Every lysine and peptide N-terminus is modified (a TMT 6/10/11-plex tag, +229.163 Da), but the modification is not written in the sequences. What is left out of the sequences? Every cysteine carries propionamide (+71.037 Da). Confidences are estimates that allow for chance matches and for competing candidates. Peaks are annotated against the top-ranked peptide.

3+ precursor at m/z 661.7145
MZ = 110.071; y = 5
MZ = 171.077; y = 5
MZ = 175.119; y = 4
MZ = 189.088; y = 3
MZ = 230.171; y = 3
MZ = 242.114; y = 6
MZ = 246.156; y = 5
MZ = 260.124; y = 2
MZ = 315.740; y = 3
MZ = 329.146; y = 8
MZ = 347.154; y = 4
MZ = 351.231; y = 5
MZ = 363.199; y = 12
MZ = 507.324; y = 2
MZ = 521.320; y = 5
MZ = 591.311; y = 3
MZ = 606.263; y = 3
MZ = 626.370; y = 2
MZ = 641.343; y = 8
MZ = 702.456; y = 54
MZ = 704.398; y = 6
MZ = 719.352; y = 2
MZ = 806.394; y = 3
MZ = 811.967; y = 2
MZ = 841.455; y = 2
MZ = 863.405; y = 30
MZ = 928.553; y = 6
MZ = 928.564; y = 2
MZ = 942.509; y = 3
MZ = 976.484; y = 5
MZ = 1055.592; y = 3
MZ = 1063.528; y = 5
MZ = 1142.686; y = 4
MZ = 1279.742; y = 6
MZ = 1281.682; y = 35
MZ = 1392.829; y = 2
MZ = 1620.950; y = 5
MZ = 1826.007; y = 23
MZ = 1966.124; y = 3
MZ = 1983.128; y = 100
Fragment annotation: y1 175.119, y3 363.199, y5 591.311, y6 704.398, y7 841.455, y8 942.509, y9 1055.592, y11 1281.682, y11²⁺ 641.343, b2 702.456, b4 928.553, b5²⁺ 521.320, b6 1142.686, b7 1279.742, b8 1392.829, b10 1620.950, prec 1983.128, internal ST-H2O 171.077, internal ST 189.088, Imm-H 110.071, tag ion 230.171
Possible sequences:
- KDPEITHLIDSTR 0.99
Formula: C81[13C]8H149N21[15N]2O27; Mass error: +0.7 ppm; Explained intensity: 70%; Bonds covered: 8 of 12; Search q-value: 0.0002; From protein: Carboxypeptidase M (Cpm, Q80V42); Organism: Mus musculus; Neutral mass: 1982.122 Da; Stretches of unproven order: K1-D2, P3-E4, I9-D10, S11-T12

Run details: Source species: Mus musculus. The study asks how loss of fatty acid 2-hydroxylase (FA2H), the cause of spastic paraplegia 35, changes the protein make-up of central nervous system myelin. Brain myelin from wild-type and FA2H knockout mice aged 6, 13 and 17 months was compared by TMT-labelled quantitative proteomics. Sample details: material: brain myelin; mixed conditions: wild type and FA2H knockout at 6, 13 and 17 months. Peptides were produced with trypsin as the protease. Acquisition was done on LTQ Orbitrap Velos. Fragment m/z values are singly charged equivalents where a charge could be assigned, and as recorded otherwise.